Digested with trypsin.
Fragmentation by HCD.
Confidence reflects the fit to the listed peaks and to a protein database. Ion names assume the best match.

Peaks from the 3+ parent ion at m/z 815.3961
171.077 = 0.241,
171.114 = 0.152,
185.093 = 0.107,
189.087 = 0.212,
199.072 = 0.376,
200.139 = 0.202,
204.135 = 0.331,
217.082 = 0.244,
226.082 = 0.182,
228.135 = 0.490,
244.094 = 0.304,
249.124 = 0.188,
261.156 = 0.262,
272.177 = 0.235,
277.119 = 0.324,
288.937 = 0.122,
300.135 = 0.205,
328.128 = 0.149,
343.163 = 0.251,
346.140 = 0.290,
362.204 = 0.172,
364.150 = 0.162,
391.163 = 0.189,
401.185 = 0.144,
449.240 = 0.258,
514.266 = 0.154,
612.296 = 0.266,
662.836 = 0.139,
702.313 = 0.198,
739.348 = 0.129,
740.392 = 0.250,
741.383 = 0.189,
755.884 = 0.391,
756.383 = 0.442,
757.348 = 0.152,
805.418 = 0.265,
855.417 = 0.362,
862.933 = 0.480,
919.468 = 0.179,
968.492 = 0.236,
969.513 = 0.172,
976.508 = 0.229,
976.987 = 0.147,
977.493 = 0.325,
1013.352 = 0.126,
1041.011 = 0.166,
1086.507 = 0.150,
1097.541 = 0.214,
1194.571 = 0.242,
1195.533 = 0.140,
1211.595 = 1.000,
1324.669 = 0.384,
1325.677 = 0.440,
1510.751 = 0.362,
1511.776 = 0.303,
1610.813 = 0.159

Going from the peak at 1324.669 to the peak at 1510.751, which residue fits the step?
Taking the difference yields 186.082, in agreement with tryptophan (W), residue mass 186.079.

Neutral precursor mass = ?
It is 2443.166 Da, since (m/z − 1.00728) × 3 gives that value.

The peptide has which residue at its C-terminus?
K (lysine).

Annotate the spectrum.
y10: 1211.595
internal-NL: 228.135
y14^2: 862.933
y12^2 13C: 756.383
y11 13C: 1325.677
y12^2: 755.884
y11: 1324.669
b2-H2O: 199.072
y7: 855.417
y12: 1510.751
internal-FE: 277.119
internal-EN: 244.094
b3-H2O: 346.140
y5: 612.296
y13^2: 805.418
y2: 261.156
y4: 449.240
internal-NLD: 343.163
y6: 740.392
b2: 217.082
y10-NH3: 1194.571
y8: 968.492
y16^2: 976.508
y9: 1097.541
a2: 189.087
internal-NL-CO: 200.139
b6-H2O: 702.313
internal-FEN: 391.163
internal-FE-CO: 249.124
internal-EN-H2O: 226.082
y15^2: 919.468
y3: 362.204
y17^2: 1041.011
b3: 364.150
internal-LDVW: 514.266
internal-DVW: 401.185
y11^2: 662.836

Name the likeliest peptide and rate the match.
ESFENLDVWINEIDKYSTNK
Match confidence: very strong, 99%
Other candidates: none found